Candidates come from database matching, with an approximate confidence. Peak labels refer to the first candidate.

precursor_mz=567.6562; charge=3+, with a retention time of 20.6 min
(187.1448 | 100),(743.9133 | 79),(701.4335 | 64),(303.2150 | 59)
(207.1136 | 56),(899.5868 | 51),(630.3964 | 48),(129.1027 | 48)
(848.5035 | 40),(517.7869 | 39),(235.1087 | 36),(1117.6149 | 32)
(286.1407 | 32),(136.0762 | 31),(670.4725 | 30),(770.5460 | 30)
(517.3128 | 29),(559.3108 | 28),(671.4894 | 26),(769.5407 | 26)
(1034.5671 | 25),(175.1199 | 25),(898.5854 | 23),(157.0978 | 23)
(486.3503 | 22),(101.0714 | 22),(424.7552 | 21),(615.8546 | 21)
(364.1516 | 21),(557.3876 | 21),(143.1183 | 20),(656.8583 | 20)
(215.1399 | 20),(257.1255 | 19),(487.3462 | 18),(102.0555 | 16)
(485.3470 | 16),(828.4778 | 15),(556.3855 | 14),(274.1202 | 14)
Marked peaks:
- imm Q, 101.0714
- y1, 175.1199
- a2, 187.1448
- b2, 215.1399
- int(GAQ), 257.1255
- y2, 303.2150
- y10++, 559.3108
- y11++, 615.8546
- y14++, 743.9133
- y10, 1117.6149
Suggested sequence: TLGAQISTTGHFAIKR - very likely
Modified residues: none
Molecular formula: C75H125N23O22
Explained intensity: 32%
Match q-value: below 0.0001
Protein match: Amino acid ABC transporter, periplasmic amino acid-binding protein (DVU_1238, Q72CP5)
Position in protein: 131-146
Taxon: Nitratidesulfovibrio vulgaris
Neutral mass: 1699.947 Da
Order not shown by the fragments: T1-L2, G3-Q5, S7-I14
Likely interfering peptide: VGEFALVDKR, 2+, precursor 567.32. Ions: b2 157.0978, b3 286.1407, y4 517.3128, y5 630.3964, y6 701.4335, y7 848.5035, y9 1034.5671

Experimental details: Species listed for the study: Nitratidesulfovibrio vulgaris str. Hildenborough and Methanococcus maripaludis S2. Sample details: material: whole cells; medium: CCMA medium, anaerobic, 37 °C; time: stationary phase. Cleaved with trypsin. MS2 spectra: HCD, acquired on Orbitrap Exploris 480.